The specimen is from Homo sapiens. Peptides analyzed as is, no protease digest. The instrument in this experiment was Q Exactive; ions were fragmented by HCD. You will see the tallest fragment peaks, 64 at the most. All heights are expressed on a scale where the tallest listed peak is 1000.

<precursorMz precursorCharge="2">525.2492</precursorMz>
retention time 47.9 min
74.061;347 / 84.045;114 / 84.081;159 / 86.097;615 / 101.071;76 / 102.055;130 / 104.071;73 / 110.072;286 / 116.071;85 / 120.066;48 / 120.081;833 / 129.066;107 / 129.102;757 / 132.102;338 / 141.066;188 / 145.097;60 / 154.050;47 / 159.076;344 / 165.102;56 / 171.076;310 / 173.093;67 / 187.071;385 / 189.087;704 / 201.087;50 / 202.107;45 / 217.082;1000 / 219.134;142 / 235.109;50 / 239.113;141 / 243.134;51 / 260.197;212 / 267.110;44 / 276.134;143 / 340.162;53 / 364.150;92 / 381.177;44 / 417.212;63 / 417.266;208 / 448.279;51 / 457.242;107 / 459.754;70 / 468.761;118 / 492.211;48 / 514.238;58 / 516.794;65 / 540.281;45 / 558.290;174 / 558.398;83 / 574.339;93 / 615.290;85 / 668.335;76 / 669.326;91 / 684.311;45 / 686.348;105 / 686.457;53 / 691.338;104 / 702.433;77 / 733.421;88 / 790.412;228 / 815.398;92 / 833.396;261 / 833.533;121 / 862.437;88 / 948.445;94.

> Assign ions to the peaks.
- 132.10: y1
- 219.13: y2
- 457.24: y4
- 558.29: y5
- 686.35: y6
- 417.21: y7++
- 948.45: y8
- 217.08: b2
- 364.15: b3
- 492.21: b4
- 540.28: y5-H2O
- 668.34: y6-H2O
- 669.33: y6-NH3
- 815.40: y7-H2O
- 74.06: a1
- 189.09: a2
- 239.11: internal TH
- 276.13: internal FQ
- 340.16: internal THT
- 514.24: internal FQTH
- 84.05: Q-NH3 immonium
- 86.10: L/I immonium
- 101.07: Q immonium
- 110.07: H immonium
- 120.08: F immonium

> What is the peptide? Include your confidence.
TDFQTHTSL
Assignment confidence: almost certain, 99%

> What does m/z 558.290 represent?
m/z 558.290 = y5; the last 5 residues (THTSL), charge 1+.